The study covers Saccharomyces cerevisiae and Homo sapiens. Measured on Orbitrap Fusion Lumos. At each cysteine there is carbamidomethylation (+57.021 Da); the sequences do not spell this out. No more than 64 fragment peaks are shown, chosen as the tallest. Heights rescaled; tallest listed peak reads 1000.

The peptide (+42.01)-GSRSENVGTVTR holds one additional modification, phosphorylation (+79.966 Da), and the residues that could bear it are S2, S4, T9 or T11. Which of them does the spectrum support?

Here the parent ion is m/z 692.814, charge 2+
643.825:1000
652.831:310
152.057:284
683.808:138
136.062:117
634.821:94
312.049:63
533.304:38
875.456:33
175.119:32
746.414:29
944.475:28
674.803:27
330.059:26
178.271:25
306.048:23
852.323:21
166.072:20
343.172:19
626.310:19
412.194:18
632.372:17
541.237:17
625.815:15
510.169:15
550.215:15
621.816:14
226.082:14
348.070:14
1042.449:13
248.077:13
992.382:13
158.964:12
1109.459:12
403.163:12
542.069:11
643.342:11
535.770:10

The site turns out to be S4: (+42.01)-GSRS(+79.97)ENVGTVTR. The assignment to S4 agrees with b3 at 343.172 and y9 at 1042.449, while the assignment to S2 does not. y5 at 533.304, y7 at 746.414 and y8 at 875.456 will fit S4 but will not fit T9. A modification at S4 accounts for y5 at 533.304, y7 at 746.414 and y8 at 875.456, whereas one at T11 does not.

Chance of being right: 98%
Peak labels: 175.119 is y1 +R, 533.304 is y5, 632.372 is y6 +V, 746.414 is y7 +N, 875.456 is y8 +E, 1042.449 is y9 +S(+79.97), 343.172 is b3 +(+42.01)-GSR, 510.169 is b4 +S(+79.97), 852.323 is b7 +ENV, 1109.459 is b10 +GTV, 944.475 is y9-98, 412.194 is b4-98, 541.237 is b5-98, 992.382 is b9-18, 643.825 is prec-98^2, 683.808 is prec-18^2